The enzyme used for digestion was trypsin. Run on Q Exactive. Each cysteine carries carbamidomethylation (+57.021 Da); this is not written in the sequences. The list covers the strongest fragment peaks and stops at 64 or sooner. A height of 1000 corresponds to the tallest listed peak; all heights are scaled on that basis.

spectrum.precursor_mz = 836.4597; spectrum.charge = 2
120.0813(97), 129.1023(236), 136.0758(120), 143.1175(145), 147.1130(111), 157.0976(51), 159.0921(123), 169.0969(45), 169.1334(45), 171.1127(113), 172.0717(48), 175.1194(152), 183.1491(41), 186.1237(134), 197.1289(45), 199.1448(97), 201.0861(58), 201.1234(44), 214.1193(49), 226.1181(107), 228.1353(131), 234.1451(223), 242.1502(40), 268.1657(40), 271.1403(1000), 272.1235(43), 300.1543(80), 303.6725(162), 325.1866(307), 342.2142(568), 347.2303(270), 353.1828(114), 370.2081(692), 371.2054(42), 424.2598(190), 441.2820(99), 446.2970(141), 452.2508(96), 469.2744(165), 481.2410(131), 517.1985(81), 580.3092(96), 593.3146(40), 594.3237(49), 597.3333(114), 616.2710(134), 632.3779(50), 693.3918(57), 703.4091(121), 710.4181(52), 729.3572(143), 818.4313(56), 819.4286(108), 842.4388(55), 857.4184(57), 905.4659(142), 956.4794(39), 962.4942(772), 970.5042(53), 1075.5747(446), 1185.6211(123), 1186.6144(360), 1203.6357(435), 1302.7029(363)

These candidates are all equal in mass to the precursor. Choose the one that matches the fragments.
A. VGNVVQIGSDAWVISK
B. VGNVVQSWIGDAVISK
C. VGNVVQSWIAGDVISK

VGNVVQIGSDAWVISK, candidate A. A count of matched b and y ions gives 18 for A, 12 for B and 12 for C.

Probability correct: 0.99
Annotation:
129.1023,a2
143.1175,int. IG-CO
147.1130,y1
157.0976,b2
159.0921,imm W
171.1127,int. IG
172.0717,int. GN
186.1237,int. NV-CO
199.1448,int. VV
201.1234,int. IS
214.1193,int. NV
228.1353,int. VQ
234.1451,y2
242.1502,int. QI
271.1403,b3
342.2142,a4
347.2303,y3
353.1828,b4-NH3
370.2081,b4
441.2820,a5
446.2970,y4
452.2508,b5-NH3
469.2744,b5
580.3092,b6-NH3
593.3146,y11-H2O 2+
597.3333,b6
632.3779,y5
693.3918,b7-NH3
703.4091,y6
710.4181,b7
818.4313,y7
905.4659,y8
962.4942,y9
1075.5747,y10
1185.6211,y11-H2O
1186.6144,y11-NH3
1203.6357,y11
1302.7029,y12